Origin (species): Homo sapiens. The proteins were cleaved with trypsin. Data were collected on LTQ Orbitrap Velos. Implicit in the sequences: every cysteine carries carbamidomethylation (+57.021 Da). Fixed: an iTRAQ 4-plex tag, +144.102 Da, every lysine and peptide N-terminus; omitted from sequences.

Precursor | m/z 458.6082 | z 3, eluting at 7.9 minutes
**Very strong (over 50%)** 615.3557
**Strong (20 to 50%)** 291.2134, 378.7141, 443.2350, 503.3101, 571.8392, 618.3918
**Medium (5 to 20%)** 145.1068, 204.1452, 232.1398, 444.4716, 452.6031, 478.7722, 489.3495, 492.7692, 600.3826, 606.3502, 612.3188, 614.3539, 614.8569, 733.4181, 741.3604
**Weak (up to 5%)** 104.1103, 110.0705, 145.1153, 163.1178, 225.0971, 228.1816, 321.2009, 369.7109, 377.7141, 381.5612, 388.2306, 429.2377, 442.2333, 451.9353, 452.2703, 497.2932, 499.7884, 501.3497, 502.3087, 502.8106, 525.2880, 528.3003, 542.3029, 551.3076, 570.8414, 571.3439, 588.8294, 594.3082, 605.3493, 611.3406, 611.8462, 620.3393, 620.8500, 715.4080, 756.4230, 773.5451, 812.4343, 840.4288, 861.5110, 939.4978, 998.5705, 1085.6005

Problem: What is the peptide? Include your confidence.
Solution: SHKDEVVK [99%]

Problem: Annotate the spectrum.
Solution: y1 (291.2134), y3 (489.3495), y4 (618.3918), y5 (733.4181), y6++ (503.3101), y7++ (571.8392), y7+++ (381.5612), b1 (232.1398), b3++ (321.2009), b4 (756.4230), b4++ (378.7141), b5++ (443.2350), b6++ (492.7692), b7++ (542.3029), y4-H2O (600.3826), y5-H2O (715.4080), b4-H2O++ (369.7109), a1 (204.1452), prec-H2O+++ (452.6031), KD internal (388.2306), HKD internal (525.2880), Imm-H (110.0705), tag ion (145.1068)